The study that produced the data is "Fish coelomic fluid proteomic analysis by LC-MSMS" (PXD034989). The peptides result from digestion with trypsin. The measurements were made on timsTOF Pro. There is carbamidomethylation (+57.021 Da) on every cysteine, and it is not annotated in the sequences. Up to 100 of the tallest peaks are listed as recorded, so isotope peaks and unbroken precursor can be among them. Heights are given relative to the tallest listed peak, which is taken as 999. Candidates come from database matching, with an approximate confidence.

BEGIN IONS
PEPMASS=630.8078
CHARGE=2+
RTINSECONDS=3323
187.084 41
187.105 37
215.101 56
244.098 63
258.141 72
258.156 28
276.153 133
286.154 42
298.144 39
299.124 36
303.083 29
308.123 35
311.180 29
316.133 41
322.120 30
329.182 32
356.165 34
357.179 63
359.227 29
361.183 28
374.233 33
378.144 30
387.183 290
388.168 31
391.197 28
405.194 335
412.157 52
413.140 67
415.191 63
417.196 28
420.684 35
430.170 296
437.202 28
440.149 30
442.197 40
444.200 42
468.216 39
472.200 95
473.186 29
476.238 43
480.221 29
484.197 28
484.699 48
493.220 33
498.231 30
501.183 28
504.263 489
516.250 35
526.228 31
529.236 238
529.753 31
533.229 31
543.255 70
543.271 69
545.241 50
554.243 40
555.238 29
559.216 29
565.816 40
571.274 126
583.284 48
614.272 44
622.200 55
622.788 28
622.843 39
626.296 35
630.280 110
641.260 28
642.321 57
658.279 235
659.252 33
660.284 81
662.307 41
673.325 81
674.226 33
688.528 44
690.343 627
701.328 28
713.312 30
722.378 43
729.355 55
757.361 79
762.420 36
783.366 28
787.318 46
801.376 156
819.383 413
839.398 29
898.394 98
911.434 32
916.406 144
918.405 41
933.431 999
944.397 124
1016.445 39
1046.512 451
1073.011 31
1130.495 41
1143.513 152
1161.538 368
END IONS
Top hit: VDINEWVEEK
Probability correct: 0.99
Competing matches: -
Modifications: none
Theoretical neutral mass: 1259.6034 Da
Matched intensity: 66%
Bonds covered: 8 of 9
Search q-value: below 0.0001
Source protein: Leukocyte elastase inhibitor (LOC113059422, A0A6P6LGF5)
Position in protein: 165-174
Measured neutral mass: 1259.601 Da
Peak assignments: a(2) (187.11); b(2) (215.10); y(2)-18 (258.14); y(2) (276.15); internal-WV (286.15); y(3)-18 (387.18); y(3)-17 (388.17); y(3) (405.19); internal-NEW-18 (412.16); internal-NEW (430.17); internal-DINE (472.20); y(4) (504.26); internal-NEWV (529.24); internal-INEW (543.26); a(5) (543.27); b(5)-17 (554.24); b(5) (571.27); y(5)-17 (673.33); y(5) (690.34); a(6) (729.36); b(6) (757.36); y(6)-18 (801.38); y(6) (819.38); b(7)-17 (839.40); y(7)-17 (916.41); y(7) (933.43); y(8) (1046.51); y(9)-18 (1143.51); y(9) (1161.54)